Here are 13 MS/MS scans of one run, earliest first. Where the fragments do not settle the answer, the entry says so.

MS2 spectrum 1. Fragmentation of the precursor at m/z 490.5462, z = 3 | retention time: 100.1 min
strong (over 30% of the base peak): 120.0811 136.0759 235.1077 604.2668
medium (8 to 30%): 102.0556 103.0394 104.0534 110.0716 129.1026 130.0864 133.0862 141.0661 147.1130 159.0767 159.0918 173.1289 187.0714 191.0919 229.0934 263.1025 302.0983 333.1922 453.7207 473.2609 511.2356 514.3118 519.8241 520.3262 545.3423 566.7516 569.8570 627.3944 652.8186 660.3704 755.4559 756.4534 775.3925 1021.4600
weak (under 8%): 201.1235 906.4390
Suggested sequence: N[+0.9840]FGEDMDDERLK
Reliability: 0.99
Modifications: deamidation on N1
Precursor mass error: +1.9 ppm
Matched intensity: 64%
Stretches of unproven order: N1-F2, G3-E4, E9-L11
Labelled peaks:
a2	235.1077
F immonium	120.0811
y10++	604.2668
y6	775.3925
y1	147.1130
int. GED	302.0983
y8++	511.2356
y1-H2O	129.1026
int. GE	187.0714
int. GE-CO	159.0767
y8	1021.4600
y5	660.3704
y1-NH3	130.0864
y7++	453.7207
y4	545.3423
E immonium	102.0556
M immonium	104.0534
y9-H2O++	566.7516
b2	263.1025
y7	906.4390

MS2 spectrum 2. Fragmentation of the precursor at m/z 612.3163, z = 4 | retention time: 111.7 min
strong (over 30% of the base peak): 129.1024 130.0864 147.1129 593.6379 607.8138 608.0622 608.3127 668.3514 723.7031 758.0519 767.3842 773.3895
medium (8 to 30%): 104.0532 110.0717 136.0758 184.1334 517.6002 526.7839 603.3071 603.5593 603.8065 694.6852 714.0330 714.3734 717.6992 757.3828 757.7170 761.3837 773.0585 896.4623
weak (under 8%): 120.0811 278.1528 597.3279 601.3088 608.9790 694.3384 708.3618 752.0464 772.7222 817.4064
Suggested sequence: IPRWDLDRFHGTSSRIGSSMK
Reliability: 0.90
Modifications: none
Precursor mass error: +1.0 ppm
Matched intensity: 67%
Stretches of unproven order: I1-D5, L6-D7, F9-R15, I16-S19
Labelled peaks:
b20+++	767.3842
y1-H2O	129.1024
y1	147.1129
y1-NH3	130.0864
b19+++	723.7031
parent-NH3++++	608.0622
parent-NH3++++ isotope	608.3127
y16+++	593.6379
b5	668.3514
parent-H2O++++	607.8138
y14+++	517.6002
M immonium	104.0532
b7	896.4623
b8++	526.7839
H immonium	110.0717
b15+++	608.9790
F immonium	120.0811
y2	278.1528

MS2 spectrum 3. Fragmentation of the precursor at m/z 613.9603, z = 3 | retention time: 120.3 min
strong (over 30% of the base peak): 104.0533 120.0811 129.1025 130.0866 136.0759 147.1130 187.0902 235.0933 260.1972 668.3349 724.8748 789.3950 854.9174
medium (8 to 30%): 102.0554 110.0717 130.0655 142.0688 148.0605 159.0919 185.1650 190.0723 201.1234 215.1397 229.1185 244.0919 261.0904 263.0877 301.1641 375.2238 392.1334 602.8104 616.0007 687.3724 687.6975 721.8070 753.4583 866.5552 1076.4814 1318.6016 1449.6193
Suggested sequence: MMEIMTREVQTN[+0.9840]DLK
Reliability: 0.50
Could also be: MMEIMTREVQ[+0.9840]TNDLK (confidence 0.45)
Localization is not certain.
Labelled peaks under the best match:
y13++	789.3950
y1	147.1130
y2	260.1972
y1-H2O	129.1025
a2	235.0933
M immonium	104.0533
y14++	854.9174
y12++	724.8748
y1-NH3	130.0866
y11++	668.3349
int. EV-CO	201.1234
b2	263.0877
b3	392.1334
E immonium	102.0554
y3	375.2238
int. EV	229.1185
int. ME	261.0904
y10++	602.8104

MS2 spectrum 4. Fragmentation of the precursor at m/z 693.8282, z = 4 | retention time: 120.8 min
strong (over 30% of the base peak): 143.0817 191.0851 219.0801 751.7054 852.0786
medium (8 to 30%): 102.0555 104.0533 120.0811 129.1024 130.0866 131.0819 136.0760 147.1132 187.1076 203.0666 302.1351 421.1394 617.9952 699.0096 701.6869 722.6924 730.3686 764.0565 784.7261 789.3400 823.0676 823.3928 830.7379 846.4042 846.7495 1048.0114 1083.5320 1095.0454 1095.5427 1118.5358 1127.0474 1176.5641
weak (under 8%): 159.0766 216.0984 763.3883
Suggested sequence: SMSDVSAEDVQNLRQLRYEEM[+15.9949]QK
Reliability: 0.90
Modifications: oxidation on M21
Precursor mass error: -0.6 ppm
Matched intensity: 67%
Stretches of unproven order: S1-M2, E8-Q22
Labelled peaks:
a2	191.0851
y21+++	852.0786
y18+++	751.7054
b2	219.0801
y19+++	784.7261
y1	147.1132
y1-H2O	129.1024
y18++	1127.0474
y17+++	722.6924
y18-CH4SO++ isotope	1095.5427
Y immonium	136.0760
int. SD	203.0666
y16++	1048.0114
y20+++	823.0676
int. VS	187.1076
int. SDV	302.1351
y17++	1083.5320
E immonium	102.0555
M immonium	104.0533
b4	421.1394
y18-CH4SO++	1095.0454
y1-NH3	130.0866
y16+++	699.0096
y18-NH3++	1118.5358
int. SA-CO	131.0819
int. SA	159.0766

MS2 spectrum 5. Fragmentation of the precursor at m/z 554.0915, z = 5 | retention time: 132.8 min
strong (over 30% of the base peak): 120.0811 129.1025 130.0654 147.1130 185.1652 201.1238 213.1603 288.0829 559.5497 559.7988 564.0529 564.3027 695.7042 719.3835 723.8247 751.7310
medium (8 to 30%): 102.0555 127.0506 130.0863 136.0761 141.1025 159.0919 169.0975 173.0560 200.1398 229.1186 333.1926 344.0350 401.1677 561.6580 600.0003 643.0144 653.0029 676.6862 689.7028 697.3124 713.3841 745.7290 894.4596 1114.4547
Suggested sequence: GDDLLPAGTEDYIHIRIQQRN[+0.9840]GRK
Reliability: 0.70
Could also be: GDDLLPAGTEDYIHIRIQQ[+0.9840]RNGRK (confidence 0.15); GDDLLPAGTEDYIHIRIQ[+0.9840]QRNGRK (confidence 0.15)
Localization is not certain.
Labelled peaks under the best match:
y17+++	695.7042
y18+++	719.3835
b3	288.0829
y1	147.1130
y19+++	751.7310
y1-H2O	129.1025
b2	173.0560
y4+++	159.0919
E immonium	102.0555
y14+++	600.0003
y15+++	643.0144
y13+++	561.6580
Y immonium	136.0761
b4	401.1677
y1-NH3	130.0863

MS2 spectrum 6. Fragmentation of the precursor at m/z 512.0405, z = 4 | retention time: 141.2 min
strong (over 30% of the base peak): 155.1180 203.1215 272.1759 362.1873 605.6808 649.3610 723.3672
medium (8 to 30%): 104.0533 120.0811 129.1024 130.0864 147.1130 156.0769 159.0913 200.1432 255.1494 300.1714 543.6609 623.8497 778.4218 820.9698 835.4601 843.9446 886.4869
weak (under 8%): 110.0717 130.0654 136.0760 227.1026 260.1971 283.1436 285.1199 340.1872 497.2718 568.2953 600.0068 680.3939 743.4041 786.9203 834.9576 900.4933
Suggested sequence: VMADRIIGMRTQLVSNLK
Reliability: 0.90
Modifications: none
Precursor mass error: +2.1 ppm
Matched intensity: 46%
Stretches of unproven order: A3-D4, R5-I6, G8-L13, V14-N16
Labelled peaks:
y16+++	605.6808
y17+++	649.3610
a2	203.1215
y1	147.1130
y1-H2O	129.1024
y1-NH3	130.0864
y14+++	543.6609
y11++	623.8497
M immonium	104.0533
y2	260.1971
b13++	743.4041
y12++	680.3939

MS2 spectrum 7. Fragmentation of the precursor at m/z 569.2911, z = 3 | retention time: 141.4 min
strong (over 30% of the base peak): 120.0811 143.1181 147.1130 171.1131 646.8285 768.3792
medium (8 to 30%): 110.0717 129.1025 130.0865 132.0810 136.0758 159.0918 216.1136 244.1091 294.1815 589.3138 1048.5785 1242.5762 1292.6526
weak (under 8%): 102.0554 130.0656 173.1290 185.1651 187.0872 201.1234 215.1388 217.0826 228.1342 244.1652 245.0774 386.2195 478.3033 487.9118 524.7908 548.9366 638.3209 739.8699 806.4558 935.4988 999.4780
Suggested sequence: AVGWN[+0.9840]ELEGRDAIFK
Reliability: 0.99
Modifications: deamidation on N5
Precursor mass error: +2.5 ppm
Matched intensity: 84%
Stretches of unproven order: A1-V2, G9-D11, A12-I13
Labelled peaks:
a2	143.1181
y13++	768.3792
y11++	646.8285
F immonium	120.0811
b2	171.1131
y1	147.1130
y1-H2O	129.1025
y2	294.1815
y10++	589.3138
W immonium	159.0918
int. GW-CO	216.1136
y1-NH3	130.0865
int. GW	244.1091
y11	1292.6526
y9	1048.5785
y12++	739.8699
y9++	524.7908
y7	806.4558
E immonium	102.0554
b3	228.1342
int. N[+0.9840]E-CO	217.0826
y8	935.4988
y4	478.3033
int. N[+0.9840]E	245.0774
y11-NH3++	638.3209

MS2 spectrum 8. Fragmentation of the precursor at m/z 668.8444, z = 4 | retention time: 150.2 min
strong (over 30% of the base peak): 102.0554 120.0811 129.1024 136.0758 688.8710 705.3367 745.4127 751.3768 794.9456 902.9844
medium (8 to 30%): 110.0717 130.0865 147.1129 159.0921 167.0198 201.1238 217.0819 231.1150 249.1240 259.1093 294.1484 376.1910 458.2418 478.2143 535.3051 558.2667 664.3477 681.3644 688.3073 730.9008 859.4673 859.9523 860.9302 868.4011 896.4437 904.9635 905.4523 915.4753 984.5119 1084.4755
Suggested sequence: KWDQFYSEVLGRPTTLSETMRK
Reliability: 0.99
Modifications: none
Precursor mass error: +2.1 ppm
Matched intensity: 79%
Stretches of unproven order: K1-Q4, G11-L16, T19-R21
Labelled peaks:
Y immonium	136.0758
y13++	745.4127
F immonium	120.0811
y12++	688.8710
y1-H2O	129.1024
y16++	902.9844
y14++	794.9456
b5	705.3367
y6	751.3768
E immonium	102.0554
y1	147.1129
y15++	859.4673
b8	1084.4755
y4	535.3051
int. SE	217.0819
y1-NH3	130.0865
y5	664.3477
y6++	376.1910
W immonium	159.0921
y17++	984.5119
b4	558.2667
b15-NH3++	896.4437
b6	868.4011
int. LS	201.1238
b5-NH3	688.3073
b7++	478.2143

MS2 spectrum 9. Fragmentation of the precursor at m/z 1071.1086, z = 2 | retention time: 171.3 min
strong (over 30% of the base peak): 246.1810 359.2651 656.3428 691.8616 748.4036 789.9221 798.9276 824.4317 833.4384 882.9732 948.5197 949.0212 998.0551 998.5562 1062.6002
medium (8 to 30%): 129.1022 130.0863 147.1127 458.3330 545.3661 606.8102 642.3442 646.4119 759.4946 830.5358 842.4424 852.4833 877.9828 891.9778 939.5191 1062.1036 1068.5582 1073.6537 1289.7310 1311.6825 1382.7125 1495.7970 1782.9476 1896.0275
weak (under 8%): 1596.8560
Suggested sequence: NLFHRAISESGVALTSVLVK
Reliability: 0.99
Modifications: none
Precursor mass error: +1.0 ppm
Matched intensity: 94%
Stretches of unproven order: N1-I7, S10-G11
Labelled peaks:
b17-H2O++	882.9732
b13++	691.8616
y18-NH3++	949.0212
b18++	948.5197
b16-H2O++	833.4384
b14++	748.4036
b19++ isotope	998.5562
y3	359.2651
b15++	798.9276
parent-NH3++	1062.6002
b19++	998.0551
y2	246.1810
b12++	656.3428
b15-H2O++	789.9221
y1	147.1127
b16++	842.4424
b17++	891.9778
y5	545.3661
b7	852.4833
y6	646.4119
b11++	606.8102
b12	1311.6825
parent-H2O++	1062.1036
y1-H2O	129.1022
b14	1495.7970
b9	1068.5582
b13	1382.7125
y4	458.3330
y8	830.5358
b17	1782.9476
y1-NH3	130.0863
y7	759.4946
b8	939.5191
y11	1073.6537
y13	1289.7310
b18	1896.0275
b15	1596.8560

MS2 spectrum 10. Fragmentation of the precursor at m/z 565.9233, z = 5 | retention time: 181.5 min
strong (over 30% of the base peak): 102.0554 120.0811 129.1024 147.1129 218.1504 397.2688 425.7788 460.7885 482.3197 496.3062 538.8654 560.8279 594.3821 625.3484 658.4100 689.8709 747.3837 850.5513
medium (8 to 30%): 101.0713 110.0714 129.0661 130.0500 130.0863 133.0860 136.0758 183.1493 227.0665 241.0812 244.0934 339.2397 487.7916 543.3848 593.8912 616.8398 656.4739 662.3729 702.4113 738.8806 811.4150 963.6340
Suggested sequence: KPIPRISQAEEEDQQLLGHLLLVAK
Reliability: 0.99
Modifications: none
Precursor mass error: -0.3 ppm
Matched intensity: 83%
Stretches of unproven order: K1-I3, P4-Q8, L21-V23
Labelled peaks:
b10++	560.8279
b11++	625.3484
b9++	496.3062
E immonium	102.0554
y9++	482.3197
b12++	689.8709
y1-H2O	129.1024
y10++	538.8654
y8++	425.7788
b13++	747.3837
y11-NH3++	594.3821
y1	147.1129
y8	850.5513
y2	218.1504
b8++	460.7885
y7++	397.2688
y12-NH3++	658.4100
Q immonium	101.0713
y1-NH3	130.0863
y6	656.4739
H immonium	110.0714
int. DQ	244.0934
y5	543.3848
b3	339.2397
y9	963.6340
b11-NH3++	616.8398
b14++	811.4150
b9-NH3++	487.7916

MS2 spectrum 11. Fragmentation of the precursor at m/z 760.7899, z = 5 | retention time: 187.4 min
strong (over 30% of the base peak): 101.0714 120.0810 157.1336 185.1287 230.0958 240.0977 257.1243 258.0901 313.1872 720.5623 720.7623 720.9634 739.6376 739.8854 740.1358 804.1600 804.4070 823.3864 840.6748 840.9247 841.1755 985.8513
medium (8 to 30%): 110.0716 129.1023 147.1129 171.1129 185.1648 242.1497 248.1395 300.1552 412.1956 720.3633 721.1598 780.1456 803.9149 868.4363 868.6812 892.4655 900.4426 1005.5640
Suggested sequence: ALQQFPC[+57.0215]PPSHWLFGHIQELQQDQELQRIQK
Reliability: 0.60
Labelled peaks:
y24+++	985.8513
a2	157.1336
Q immonium	101.0714
F immonium	120.0810
b2	185.1287
b3	313.1872
y1	147.1129
y1-H2O	129.1023
H immonium	110.0716
y14++	892.4655

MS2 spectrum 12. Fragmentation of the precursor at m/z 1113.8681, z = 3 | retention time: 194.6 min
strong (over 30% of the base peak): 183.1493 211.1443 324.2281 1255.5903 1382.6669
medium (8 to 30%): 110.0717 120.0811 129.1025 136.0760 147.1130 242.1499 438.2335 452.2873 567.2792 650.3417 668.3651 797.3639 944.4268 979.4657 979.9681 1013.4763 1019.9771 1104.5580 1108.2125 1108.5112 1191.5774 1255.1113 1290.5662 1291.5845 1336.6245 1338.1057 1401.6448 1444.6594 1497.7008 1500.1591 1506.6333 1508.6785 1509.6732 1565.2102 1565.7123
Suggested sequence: PIIQSEYGAETIAGFHQDPPLMFTEEYQK
Reliability: 0.90
Modifications: none
Precursor mass error: +0.6 ppm
Matched intensity: 80%
Stretches of unproven order: P1-I2, S5-E6, G8-Q17, P19-M22, T24-E25, Y27-Q28
Labelled peaks:
b2	211.1443
a2	183.1493
y11	1382.6669
b3	324.2281
y25++	1444.6594
b4	452.2873
b18++ isotope	979.9681
y27++ isotope	1565.7123
y22++	1255.1113
y23++	1336.6245
y26-NH3++	1500.1591
b18++	979.4657
int. IQ	242.1499
y3	438.2335
b6	668.3651
F immonium	120.0811
y12	1497.7008
parent-NH3+++	1108.2125
Y immonium	136.0760
y1	147.1130
y26++	1508.6785
y1-H2O	129.1025
H immonium	110.0717
y27++	1565.2102
y4	567.2792
y7	944.4268
b6-H2O	650.3417
y6	797.3639

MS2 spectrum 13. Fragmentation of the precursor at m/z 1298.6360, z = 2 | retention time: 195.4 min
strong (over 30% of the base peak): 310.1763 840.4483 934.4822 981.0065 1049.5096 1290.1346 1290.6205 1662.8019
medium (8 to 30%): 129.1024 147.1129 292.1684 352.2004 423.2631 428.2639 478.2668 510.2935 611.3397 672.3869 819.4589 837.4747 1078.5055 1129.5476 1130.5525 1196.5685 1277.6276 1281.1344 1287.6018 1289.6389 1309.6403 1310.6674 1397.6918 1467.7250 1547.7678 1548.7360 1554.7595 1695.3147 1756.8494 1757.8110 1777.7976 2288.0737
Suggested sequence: SLARLMFN[+0.9840]DFLSASSDTQTSLYK
Reliability: 0.99
Modifications: deamidation on N8
Precursor mass error: +1.8 ppm
Matched intensity: 75%
Stretches of unproven order: S1-R4, L5-M6, S12-A13, S15-D16, T17-Q18
Labelled peaks:
b8	934.4822
parent-NH3++	1290.1346
b9	1049.5096
y2	310.1763
y15	1662.8019
y7	840.4483
y4	510.2935
parent-H2O++	1289.6389
b7	819.4589
y1	147.1129
y14	1547.7678
b16	1756.8494
y5	611.3397
b11	1309.6403
b6	672.3869
b13	1467.7250
y1-H2O	129.1024
y3	423.2631
b20-H2O++	1078.5055
y10 isotope	1130.5525
y12	1287.6018
y16	1777.7976
b10	1196.5685
b14	1554.7595
y2-H2O	292.1684
b4	428.2639
y10	1129.5476

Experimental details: Sample from Homo sapiens. Conditions of this sample: method: Q Exactive, LC-MS/MS. Enzymatic digestion was performed using trypsin. Which fragmentation method? HCD.